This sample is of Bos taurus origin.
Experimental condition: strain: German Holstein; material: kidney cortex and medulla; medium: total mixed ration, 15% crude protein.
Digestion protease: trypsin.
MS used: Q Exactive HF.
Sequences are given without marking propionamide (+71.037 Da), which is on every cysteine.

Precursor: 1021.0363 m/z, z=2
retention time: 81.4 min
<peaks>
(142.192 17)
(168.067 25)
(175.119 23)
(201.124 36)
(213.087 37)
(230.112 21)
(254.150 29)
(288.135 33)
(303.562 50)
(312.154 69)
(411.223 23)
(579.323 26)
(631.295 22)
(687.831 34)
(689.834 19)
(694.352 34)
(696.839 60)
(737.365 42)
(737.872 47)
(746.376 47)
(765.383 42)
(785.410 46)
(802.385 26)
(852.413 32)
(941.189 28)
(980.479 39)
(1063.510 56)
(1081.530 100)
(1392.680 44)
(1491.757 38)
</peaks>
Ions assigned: 579.323 is b6, 694.352 is b7, 765.383 is b8, 852.413 is b9, 980.479 is b10, 1081.530 is b11, 1392.680 is b14, 696.839 is b14(2+), 1491.757 is b15, 746.376 is b15(2+), 1063.510 is b11-H2O, 687.831 is b14-H2O(2+), 737.365 is b15-H2O(2+), 737.872 is b15-NH3(2+), 201.124 is internal SI, 213.087 is internal PD, 230.112 is internal QT, 312.154 is internal PDV, 411.223 is internal PDVV
Rank 1: GIHSAIDASQTPDVVFASIL (0.90)
Modified residues: none; Chemical formula: C91H145N23O30; Monoisotopic mass: 2040.0528 Da; Cleavages seen: 8 of 19; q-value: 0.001; From protein: Adenylate kinase 2, mitochondrial (AK2, P08166); Residues: 207-226; Species: Bos taurus; Cleavage: one end was not made by the enzyme